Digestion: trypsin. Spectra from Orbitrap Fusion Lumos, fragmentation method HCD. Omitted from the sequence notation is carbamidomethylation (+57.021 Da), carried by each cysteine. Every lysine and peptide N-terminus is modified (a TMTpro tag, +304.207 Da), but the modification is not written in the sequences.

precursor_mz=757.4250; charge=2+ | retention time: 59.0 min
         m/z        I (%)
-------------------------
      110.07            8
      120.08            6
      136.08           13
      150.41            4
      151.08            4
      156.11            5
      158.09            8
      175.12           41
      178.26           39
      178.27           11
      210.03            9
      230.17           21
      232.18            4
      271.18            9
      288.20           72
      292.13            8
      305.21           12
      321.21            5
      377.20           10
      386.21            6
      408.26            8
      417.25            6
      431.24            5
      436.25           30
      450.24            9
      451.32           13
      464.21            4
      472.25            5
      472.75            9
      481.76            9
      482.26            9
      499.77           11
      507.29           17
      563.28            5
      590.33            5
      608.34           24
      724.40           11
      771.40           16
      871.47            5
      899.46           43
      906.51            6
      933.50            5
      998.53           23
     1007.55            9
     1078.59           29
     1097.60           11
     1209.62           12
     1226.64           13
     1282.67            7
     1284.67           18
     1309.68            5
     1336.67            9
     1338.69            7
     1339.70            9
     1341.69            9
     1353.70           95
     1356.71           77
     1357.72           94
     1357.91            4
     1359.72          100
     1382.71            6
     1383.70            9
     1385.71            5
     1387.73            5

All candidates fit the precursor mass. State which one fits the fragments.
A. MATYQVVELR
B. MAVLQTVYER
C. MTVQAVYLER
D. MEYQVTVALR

Best fit: A
For the b and y ions, the match counts are 14 for A, 5 for B, 5 for C and 5 for D.

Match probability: 99%
Ion assignments: 175.12 [y1], 288.20 [y2], 417.25 [y3], 906.51 [y7], 1007.55 [y8], 1078.59 [y9], 436.25 [b1], 507.29 [b2], 608.34 [b3], 771.40 [b4], 899.46 [b5], 998.53 [b6], 1097.60 [b7], 1226.64 [b8], 158.09 [y1-NH3], 271.18 [y2-NH3], 590.33 [b3-H2O], 1209.62 [b8-NH3], 408.26 [a1], 871.47 [a5], 464.21 [internal ATYQ], 136.08 [immonium Y], 305.21 [tag ion]